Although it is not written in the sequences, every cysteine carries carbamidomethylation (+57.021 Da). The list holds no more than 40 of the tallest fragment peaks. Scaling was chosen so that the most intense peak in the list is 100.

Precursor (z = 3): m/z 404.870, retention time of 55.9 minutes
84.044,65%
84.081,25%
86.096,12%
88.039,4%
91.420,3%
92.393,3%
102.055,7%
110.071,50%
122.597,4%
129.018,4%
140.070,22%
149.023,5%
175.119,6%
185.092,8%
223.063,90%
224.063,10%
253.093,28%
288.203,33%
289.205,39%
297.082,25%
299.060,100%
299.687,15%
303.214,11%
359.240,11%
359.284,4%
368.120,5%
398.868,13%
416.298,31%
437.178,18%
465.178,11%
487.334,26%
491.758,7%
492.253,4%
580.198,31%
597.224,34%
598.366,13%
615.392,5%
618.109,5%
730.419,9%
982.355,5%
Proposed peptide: ETDHDQAIRK
Assignment confidence: 0.99
Other contenders: -
Modified residues: none | Calculated monoisotopic mass: 1211.5895 Da | Intensity explained: 41% | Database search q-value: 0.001
Annotated peaks:
ion	m/z
y2	303.21
y3	416.30
y4	487.33
y5	615.39
y6	730.42
y8++	491.76
y5-NH3	598.37
y5-NH3++	299.69
b5-H2O	580.20
a1	102.06
prec-H2O+++	398.87
int DHD	368.12
immonium E-H2O	84.04
immonium K-NH3	84.08
immonium L/I	86.10
immonium D	88.04
immonium H	110.07

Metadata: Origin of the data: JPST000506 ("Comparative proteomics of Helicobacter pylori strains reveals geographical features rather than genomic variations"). Experimental condition: organism: Helicobacter pylori. The peptides come from proteins digested with trypsin.